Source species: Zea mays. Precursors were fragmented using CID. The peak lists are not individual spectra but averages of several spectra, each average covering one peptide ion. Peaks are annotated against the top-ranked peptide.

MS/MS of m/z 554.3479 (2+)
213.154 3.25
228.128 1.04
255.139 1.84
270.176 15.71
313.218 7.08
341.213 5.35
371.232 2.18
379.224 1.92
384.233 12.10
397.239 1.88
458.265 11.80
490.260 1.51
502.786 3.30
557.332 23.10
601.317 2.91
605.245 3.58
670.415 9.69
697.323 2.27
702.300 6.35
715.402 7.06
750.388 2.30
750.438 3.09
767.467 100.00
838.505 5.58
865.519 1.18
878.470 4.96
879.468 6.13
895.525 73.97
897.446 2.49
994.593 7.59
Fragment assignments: 371.232 y3+ | 458.265 y4+ | 557.332 y5+ | 670.415 y6+ | 767.467 y7+ | 384.233 y7++ | 838.505 y8+ | 895.525 y9+ | 994.593 y10+ | 213.154 b2+ | 270.176 b3+ | 341.213 b4+ | 255.139 y2-NH3+ | 750.438 y7-NH3+ | 313.218 a4+ | 228.128 int. VGA | 397.239 int. PIVS
Peptide call: LVGAPIVSVPR
Confidence: confident
Monoisotopic mass: 1106.6812 Da | Order not shown by the fragments: V9-R11